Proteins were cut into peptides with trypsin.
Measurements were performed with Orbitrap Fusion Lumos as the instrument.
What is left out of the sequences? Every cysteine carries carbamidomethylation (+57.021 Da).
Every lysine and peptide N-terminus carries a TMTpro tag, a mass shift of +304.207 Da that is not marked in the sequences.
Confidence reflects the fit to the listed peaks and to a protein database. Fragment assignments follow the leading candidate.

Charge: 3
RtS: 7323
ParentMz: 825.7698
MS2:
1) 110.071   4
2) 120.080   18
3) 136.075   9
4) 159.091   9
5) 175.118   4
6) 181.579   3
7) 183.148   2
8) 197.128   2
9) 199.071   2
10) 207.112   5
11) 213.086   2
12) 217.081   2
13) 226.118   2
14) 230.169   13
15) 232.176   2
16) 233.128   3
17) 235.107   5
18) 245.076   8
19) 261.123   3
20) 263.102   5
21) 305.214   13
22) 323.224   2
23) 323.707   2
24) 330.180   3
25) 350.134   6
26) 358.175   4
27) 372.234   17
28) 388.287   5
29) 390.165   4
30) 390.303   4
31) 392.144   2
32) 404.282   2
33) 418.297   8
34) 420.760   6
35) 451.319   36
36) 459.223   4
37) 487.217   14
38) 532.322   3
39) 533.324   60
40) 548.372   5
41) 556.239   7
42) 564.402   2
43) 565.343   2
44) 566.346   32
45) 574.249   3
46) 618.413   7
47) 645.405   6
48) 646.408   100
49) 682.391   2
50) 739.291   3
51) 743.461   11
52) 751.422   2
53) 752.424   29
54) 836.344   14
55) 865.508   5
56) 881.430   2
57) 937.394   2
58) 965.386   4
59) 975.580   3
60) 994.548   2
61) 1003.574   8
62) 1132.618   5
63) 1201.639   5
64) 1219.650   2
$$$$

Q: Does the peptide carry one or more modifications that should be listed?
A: No modifications to list.

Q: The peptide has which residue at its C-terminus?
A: Lysine, symbol K.

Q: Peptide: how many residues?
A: A total of 15 residues.

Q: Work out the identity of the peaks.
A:
120.08  imm(F)
136.08  imm(Y)
159.09  imm(W)
199.07  int ES-H2O
207.11  int SF-CO
217.08  int ES
233.13  int PY-CO
235.11  int SF
245.08  int DE
261.12  int PY
263.10  int FD
305.21  cleaved tag
350.13  int SFD
358.18  int PPY
390.17  int PYE
390.30  a1
392.14  int FDE
418.30  b1
451.32  y1
487.22  int PPYE
533.32  b2
566.35  y2
574.25  int PPYES
618.41  a3
646.41  b3
739.29  int PYESFD
743.46  b4
752.42  y3
865.51  y4
975.58  a6
994.55  y5
1003.57  b6
1132.62  b7
1201.64  b8-H2O
1219.65  b8

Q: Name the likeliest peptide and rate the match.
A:
1. LDLPPYESFDELWDK, almost certain, 99%

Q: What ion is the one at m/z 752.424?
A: The ion y3 accounts for m/z 752.424: the last 3 residues (WDK), charge 1+.